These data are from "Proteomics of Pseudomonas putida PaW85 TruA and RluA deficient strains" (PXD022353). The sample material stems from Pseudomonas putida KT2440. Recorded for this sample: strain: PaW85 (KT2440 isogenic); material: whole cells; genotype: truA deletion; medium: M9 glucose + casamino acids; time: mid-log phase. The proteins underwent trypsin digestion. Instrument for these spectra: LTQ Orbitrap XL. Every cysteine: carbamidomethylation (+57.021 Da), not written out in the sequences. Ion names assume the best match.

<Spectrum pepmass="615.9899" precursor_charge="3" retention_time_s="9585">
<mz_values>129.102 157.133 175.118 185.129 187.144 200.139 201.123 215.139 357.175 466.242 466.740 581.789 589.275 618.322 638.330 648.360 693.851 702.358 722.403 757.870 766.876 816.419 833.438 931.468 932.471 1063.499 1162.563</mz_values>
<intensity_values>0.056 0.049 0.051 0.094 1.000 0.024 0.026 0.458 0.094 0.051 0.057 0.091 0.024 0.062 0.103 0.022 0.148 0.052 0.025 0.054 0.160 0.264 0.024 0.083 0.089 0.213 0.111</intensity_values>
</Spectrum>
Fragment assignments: 175.118 = y1+ | 187.144 = a2+ | 215.139 = b2+ | 357.175 = int. VEQ | 581.789 = y11++ | 618.322 = y6+ | 638.330 = y12++ | 693.851 = y13-NH3++ | 702.358 = y13++ | 757.870 = y14-H2O++ | 766.876 = y14++ | 816.419 = y15++ | 833.438 = y8+ | 1063.499 = y10+ | 1162.563 = y11+
First choice: TLVEQLVDDSKSDAVAR
Confidence: very strong
PTMs: none
Molecular formula: C77H132N22O30
Explained intensity: 83%
Cleavages seen: 9 of 16
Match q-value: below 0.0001
Order not fixed by the main ion series: T1-L2, S10-K11, S12-A16